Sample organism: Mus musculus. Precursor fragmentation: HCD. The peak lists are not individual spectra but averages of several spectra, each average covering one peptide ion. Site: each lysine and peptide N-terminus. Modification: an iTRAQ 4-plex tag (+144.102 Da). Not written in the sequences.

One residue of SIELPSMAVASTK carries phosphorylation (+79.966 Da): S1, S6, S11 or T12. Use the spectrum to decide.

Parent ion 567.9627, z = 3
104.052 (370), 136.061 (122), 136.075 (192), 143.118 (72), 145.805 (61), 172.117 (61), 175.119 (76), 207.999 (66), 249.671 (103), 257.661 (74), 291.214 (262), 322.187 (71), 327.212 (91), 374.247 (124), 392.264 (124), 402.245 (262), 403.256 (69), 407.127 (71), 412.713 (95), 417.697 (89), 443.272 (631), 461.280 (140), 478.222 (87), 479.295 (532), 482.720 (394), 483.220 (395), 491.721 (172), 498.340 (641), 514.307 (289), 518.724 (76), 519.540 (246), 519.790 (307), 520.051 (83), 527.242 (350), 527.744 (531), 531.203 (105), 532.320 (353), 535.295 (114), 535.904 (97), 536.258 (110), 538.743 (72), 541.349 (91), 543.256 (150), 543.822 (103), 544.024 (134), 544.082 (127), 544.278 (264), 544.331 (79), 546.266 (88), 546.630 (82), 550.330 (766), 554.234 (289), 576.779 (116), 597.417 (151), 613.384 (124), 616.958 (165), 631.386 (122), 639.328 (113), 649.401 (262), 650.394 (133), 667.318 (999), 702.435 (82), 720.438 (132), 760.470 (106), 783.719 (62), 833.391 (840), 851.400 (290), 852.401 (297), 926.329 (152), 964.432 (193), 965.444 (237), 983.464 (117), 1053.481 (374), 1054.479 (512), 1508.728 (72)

The modification is on S1: S(+79.97)IELPSMAVASTK. It is S1, and not S6, that fits b3 at 554.234 and b4 at 667.318. When tested against y3 at 479.295, y4 at 550.330 and b4 at 667.318, the placement at S1 holds and the placement at S11 does not. Supporting ion data: y3 at 479.295, y4 at 550.330 and b4 at 667.318. Fit: S1, not T12.

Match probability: 99%
Peaks accounted for: 104.05 imm. M, 291.21 y1, 327.21 b2-H3PO4, 374.25 y2-H2O, 392.26 y2, 461.28 y3-H2O, 479.30 y3, 532.32 y4-H2O, 550.33 y4, 554.23 b3, 631.39 y5-H2O, 639.33 a4, 649.40 y5, 650.39 y5 M+1, 667.32 b4, 720.44 y6, 833.39 b6-H2O, 851.40 b6, 852.40 b6 M+1, 964.43 b7-H2O, 1053.48 b8